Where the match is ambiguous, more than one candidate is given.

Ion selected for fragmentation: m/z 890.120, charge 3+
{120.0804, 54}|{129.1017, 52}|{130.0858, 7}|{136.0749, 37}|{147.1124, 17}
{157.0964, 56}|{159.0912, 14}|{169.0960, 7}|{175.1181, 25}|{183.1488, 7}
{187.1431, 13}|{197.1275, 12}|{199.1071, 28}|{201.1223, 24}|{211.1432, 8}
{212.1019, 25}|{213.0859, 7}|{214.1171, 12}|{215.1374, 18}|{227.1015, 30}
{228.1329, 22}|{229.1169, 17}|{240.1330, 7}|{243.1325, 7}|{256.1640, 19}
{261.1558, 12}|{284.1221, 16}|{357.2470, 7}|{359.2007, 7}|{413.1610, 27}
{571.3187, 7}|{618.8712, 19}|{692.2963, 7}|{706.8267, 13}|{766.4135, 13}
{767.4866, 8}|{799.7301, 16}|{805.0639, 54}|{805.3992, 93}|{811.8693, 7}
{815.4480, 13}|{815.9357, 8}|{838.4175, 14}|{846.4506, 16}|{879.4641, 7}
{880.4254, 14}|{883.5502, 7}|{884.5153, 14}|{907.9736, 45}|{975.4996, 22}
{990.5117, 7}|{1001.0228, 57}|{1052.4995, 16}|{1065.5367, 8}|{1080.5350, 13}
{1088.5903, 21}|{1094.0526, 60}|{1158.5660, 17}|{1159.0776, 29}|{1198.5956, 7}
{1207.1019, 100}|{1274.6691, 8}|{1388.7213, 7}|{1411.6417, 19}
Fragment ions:
- 1207.1019: y21++
- 805.3992: y21+++ M+1
- 1094.0526: y19++
- 1001.0228: y17++
- 157.0964: b1+
- 805.0639: y21+++
- 120.0804: imm(F)
- 129.1017: a1+
- 907.9736: y16++
- 227.1015: int PE
- 1159.0776: y20++ M+1
- 199.1071: int PE-CO
- 175.1181: y1+
- 256.1640: b2+
- 618.8712: y11++
- 215.1374: int TL
- 1158.5660: y20++
- 284.1221: int PEG
- 159.0912: imm(W)
- 187.1431: int TL-CO
- 815.4480: y14++
- 197.1275: int VP
- 767.4866: y7+
- 211.1432: int PL
- 1065.5367: y18++
- 183.1488: int PL-CO
- 1198.5956: y21-NH3++
- 169.0960: int PA
- 879.4641: y15++
ID: [Carbamyl]-IVPEGEWGQFMDALREPLPATLR, 0.99
Molecular formula: C120H186N32O35S
Share of listed intensity explained: 64%
Bond coverage: 12 of 22
Species: Homo sapiens
Residues whose order the peaks leave open: F10-D12, A13-E16, P17-L22

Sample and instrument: Source species: Homo sapiens. The sample: run type: fraction series; strain: HEK293; material: cells; dose: 1 mg peptide; fraction: 01. Digestion: trypsin. The experiment used HCD for fragmentation.